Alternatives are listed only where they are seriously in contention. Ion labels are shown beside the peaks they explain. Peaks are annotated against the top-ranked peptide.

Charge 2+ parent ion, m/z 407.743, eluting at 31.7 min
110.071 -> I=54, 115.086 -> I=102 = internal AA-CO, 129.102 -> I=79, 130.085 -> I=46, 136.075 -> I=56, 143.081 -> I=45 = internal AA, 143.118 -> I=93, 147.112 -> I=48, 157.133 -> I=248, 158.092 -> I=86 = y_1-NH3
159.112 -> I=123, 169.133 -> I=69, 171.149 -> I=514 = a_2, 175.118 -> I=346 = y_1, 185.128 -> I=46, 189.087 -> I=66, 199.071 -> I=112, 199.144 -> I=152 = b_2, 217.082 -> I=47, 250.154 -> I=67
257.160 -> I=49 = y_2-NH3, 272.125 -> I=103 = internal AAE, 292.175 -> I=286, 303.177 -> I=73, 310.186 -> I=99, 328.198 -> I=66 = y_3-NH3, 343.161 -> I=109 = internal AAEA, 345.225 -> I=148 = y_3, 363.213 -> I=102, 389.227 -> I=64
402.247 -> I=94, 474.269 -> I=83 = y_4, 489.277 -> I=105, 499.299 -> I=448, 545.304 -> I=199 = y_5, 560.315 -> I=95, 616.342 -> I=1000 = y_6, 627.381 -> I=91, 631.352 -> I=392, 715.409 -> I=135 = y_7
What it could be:
1. VVAAEAVR - 99%
PTMs: none
Elemental formula: C35H63N11O11
Calculated mass: 813.4709 Da
Share of listed intensity explained: 51%
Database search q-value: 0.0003
Source protein: Protein Rv2184c (Rv2184c, O53518)
Protein positions: 230-237
Observed mass: 813.471 Da
Stretches of unproven order: A6-V7

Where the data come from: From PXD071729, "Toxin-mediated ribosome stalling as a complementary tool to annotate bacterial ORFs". The specimen is from Mycobacterium tuberculosis H37Rv. Digestion: trypsin. Data acquired on Orbitrap Eclipse.